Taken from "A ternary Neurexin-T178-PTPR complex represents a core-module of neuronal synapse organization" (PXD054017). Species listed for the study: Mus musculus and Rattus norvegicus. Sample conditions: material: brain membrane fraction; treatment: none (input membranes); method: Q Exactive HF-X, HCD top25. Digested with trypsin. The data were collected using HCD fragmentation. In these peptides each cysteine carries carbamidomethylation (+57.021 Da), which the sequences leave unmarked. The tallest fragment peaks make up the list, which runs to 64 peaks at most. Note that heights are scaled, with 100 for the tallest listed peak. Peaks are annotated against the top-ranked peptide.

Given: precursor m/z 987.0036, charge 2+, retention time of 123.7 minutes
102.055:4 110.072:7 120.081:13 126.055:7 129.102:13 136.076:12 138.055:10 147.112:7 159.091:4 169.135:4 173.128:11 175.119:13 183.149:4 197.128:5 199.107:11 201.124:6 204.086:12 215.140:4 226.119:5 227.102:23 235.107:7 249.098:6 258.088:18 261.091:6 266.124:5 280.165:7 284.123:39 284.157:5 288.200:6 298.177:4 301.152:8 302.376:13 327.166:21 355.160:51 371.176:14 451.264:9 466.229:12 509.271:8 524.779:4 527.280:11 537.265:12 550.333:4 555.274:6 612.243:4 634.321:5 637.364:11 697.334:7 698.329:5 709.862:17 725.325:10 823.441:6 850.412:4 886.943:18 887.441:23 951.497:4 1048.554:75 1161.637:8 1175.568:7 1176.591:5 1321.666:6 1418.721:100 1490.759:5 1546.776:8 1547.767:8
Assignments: 175.12 = y1 +R; 288.20 = y2 +I; 451.26 = y3 +Y; 550.33 = y4 +V; 637.36 = y5 +S; 823.44 = y6 +W; 951.50 = y7 +Q; 1048.55 = y8 +P; 524.78 = y8++; 1161.64 = y9 +L; 1321.67 = y10 +C; 1418.72 = y11 +P; 709.86 = y11++; 1546.78 = y13 +GA; 886.94 = y15++ +PE; 201.12 = b2 +SL; 298.18 = b3 +P; 555.27 = b6 +EGA; 280.17 = b3-H2O; 466.23 = b5-H2O; 537.27 = b6-H2O; 634.32 = b7-H2O; 173.13 = a2; 527.28 = a6; 199.11 = int. PE-CO; 226.12 = int. PQ; 227.10 = int. PE; 258.09 = int. PC; 284.12 = int. PEG; 355.16 = int. PEGA; 371.18 = int. PCL; 612.24 = int. PEGAPC; 102.06 = imm. E; 136.08 = imm. Y; 159.09 = imm. W; 887.44 = y15++ isotope; 1547.77 = y13 isotope
Assignment: SLPEGAPCLPQWSVYIR (99%)
Mods: only the fixed ones
Error: +2.5 ppm
Share of listed intensity explained: 74%
Backbone bonds with an ion: 14 of 16
Neutral mass: 1971.993 Da
Order not shown by the fragments: S1-L2, G5-A6